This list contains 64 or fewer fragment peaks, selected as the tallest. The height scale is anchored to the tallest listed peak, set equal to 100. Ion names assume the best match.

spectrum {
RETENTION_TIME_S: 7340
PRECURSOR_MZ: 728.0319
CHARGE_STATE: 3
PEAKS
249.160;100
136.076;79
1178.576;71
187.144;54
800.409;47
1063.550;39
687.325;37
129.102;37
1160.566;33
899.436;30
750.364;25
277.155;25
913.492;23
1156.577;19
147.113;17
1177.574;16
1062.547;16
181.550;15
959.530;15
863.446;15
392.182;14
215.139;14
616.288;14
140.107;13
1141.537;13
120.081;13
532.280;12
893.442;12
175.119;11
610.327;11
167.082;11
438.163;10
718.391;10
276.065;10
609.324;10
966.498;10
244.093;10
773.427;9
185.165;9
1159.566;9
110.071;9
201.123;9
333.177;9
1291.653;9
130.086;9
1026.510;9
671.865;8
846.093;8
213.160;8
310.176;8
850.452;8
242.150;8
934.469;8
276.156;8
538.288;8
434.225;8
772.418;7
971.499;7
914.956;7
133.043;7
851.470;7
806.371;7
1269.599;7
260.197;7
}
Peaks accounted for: y2 276.156, y4 434.225, y7 750.364, y8 863.446, y9 1026.510, y10 1141.537, y11 1269.599, b5 616.288, b6 687.325, b7 800.409, b8 913.492, b10 1156.577, a7 772.418, DYI internal 392.182, Y immonium 136.076
Ranking:
#1 RMEAQALLQDYISTQSAKE - very high
Formula: C92H152N26O33S; Calculated monoisotopic mass: 2181.0736 Da; Backbone bonds with an ion: 10 of 18; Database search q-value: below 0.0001; Source protein: Alanyl-tRNA editing protein Aarsd1 (AARSD1, Q9BTE6); Order taken from the database: R1-Q5, S13-Q15, S16-A17, K18-E19

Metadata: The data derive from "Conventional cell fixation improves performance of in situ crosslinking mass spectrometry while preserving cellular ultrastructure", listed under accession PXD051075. Organisms in this study: Escherichia coli and Homo sapiens. Experimental condition: strain: A549; material: cells; treatment: no fixation; dose: 1 mM labeling reagent; time: 30 min labeling; medium: Ham's F-12K with 10% FBS. Enzymatic digestion was performed using trypsin. These are HCD spectra acquired on Orbitrap Eclipse.